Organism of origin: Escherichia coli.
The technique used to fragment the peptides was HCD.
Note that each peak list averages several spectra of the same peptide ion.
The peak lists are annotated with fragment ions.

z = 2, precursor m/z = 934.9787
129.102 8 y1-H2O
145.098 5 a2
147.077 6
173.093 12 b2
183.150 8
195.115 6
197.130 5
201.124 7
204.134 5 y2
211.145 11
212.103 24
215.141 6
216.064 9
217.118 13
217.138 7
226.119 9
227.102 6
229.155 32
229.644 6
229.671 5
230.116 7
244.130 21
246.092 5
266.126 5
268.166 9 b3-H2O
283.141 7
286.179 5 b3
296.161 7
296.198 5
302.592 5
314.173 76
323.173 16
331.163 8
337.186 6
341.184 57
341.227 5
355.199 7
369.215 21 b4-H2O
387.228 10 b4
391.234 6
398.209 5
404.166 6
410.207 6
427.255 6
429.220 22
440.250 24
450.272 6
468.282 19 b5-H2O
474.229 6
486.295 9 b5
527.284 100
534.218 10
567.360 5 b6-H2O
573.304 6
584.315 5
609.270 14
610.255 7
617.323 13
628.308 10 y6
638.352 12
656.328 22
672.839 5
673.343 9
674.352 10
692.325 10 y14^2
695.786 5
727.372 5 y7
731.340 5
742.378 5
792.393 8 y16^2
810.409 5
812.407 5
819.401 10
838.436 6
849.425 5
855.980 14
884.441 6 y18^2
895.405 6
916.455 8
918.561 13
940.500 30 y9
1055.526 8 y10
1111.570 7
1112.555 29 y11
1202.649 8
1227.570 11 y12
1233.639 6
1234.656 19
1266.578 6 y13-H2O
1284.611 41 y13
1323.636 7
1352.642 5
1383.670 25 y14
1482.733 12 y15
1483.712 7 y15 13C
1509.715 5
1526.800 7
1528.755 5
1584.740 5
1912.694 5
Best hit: TALTVVGDGN[+0.9840]GRVGFGYGK, probability 99%
Chemical formula: C82H129N23O27 | Calculated mass: 1867.9428 Da | Share of listed intensity explained: 27% | Cleavages seen: 13 of 18 | Source protein: Small ribosomal subunit protein uS5 (rpsE, P0A7W1) | Species: Escherichia coli